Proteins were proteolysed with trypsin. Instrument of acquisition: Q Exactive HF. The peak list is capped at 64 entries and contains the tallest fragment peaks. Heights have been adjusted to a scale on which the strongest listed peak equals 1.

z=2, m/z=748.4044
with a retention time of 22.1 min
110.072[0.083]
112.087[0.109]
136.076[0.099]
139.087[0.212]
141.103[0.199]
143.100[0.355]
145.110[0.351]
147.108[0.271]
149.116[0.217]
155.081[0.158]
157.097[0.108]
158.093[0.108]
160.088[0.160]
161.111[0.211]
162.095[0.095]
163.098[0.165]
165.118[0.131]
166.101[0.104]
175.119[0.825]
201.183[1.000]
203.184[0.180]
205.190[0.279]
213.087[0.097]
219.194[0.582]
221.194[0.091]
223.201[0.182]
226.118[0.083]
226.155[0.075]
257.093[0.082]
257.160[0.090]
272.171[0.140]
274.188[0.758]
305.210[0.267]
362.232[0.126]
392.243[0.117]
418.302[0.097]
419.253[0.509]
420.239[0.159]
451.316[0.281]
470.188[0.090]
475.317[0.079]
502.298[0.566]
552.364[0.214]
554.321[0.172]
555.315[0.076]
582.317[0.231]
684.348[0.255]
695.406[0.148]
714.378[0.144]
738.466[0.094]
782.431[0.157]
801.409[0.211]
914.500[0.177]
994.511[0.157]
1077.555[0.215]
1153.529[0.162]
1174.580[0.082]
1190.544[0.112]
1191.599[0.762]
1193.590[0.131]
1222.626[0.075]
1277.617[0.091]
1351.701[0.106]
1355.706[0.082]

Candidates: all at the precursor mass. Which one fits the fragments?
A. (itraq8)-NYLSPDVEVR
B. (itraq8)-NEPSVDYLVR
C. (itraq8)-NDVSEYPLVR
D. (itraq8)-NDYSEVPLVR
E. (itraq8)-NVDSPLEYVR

A, peptide (itraq8)-NYLSPDVEVR.

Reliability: 0.99
Fragment matches:
- 112.087: immonium R-NH3
- 136.076: immonium Y
- 158.093: y1-NH3
- 175.119: y1
- 257.160: y2-NH3
- 274.188: y2
- 305.210: whole tag
- 419.253: b1
- 502.298: y4
- 554.321: a2
- 582.317: b2
- 695.406: b3
- 714.378: y6
- 782.431: b4
- 801.409: y7
- 914.500: y8
- 994.511: b6
- 1077.555: y9
- 1222.626: b8